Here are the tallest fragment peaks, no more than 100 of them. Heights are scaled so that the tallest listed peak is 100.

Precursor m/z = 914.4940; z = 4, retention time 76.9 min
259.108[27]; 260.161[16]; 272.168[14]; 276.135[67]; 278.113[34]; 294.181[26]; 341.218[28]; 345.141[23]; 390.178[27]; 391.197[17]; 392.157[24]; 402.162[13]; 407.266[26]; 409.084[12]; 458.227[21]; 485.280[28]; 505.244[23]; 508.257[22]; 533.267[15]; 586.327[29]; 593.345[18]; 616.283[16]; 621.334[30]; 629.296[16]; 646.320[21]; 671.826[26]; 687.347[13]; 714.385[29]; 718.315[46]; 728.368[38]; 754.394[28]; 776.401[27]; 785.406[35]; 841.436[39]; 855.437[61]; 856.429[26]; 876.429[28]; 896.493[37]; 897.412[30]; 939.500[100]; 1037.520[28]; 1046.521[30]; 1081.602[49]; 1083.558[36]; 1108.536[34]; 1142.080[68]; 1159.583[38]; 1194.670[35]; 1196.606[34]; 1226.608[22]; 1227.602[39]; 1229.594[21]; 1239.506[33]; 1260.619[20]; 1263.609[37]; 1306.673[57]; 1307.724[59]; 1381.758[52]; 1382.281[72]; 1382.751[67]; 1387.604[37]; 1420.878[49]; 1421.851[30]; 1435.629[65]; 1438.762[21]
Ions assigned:
754.394 → y_6
855.437 → y_7 +T
1081.602 → y_9 +IL
1420.878 → y_12 +IIL
1381.758 → y_25++
276.135 → b_2 +FQ
390.178 → b_3 +N
896.493 → b_24+++
259.108 → b_2-NH3
876.429 → b_7-NH3
Top candidate: FQNYNILPGGVHVSETQNHVIILILTNQTVHR
Certainty: probable, 90%
Modifications: none; Formula: C164H260N48O47; Calculated mass: 3653.9430 Da; Precursor mass error: +1.1 ppm; Matched intensity: 19%; Bonds covered: 8 of 31; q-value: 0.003; Source protein: Nuclear pore complex protein Nup160 (Nup160, Q9Z0W3); Position in protein: 98-129; Taxon: Mus musculus; Measured neutral mass: 3653.947 Da; Stretches of unproven order: F1-Q2, Y4-L7, P8-V20, N27-R32
Likely co-fragmented peptide: KAELMGISTDIFPVDNSDTSSSVDGR, charge 3, m/z 914.44; its peaks: y_5 533.267, b_10 1046.521, y_12 1239.506, b_12 1306.673, y_14 1435.629

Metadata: In terms of species, the sample is from Mus musculus. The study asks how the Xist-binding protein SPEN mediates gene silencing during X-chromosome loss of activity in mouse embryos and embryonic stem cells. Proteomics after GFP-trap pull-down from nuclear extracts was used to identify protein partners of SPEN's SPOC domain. Experimental condition: material: nuclear extract; extract: GFP-trap immunoprecipitate. enzyme=trypsin. The measurements used Q Exactive HF-X as the mass spectrometer and HCD for fragmentation.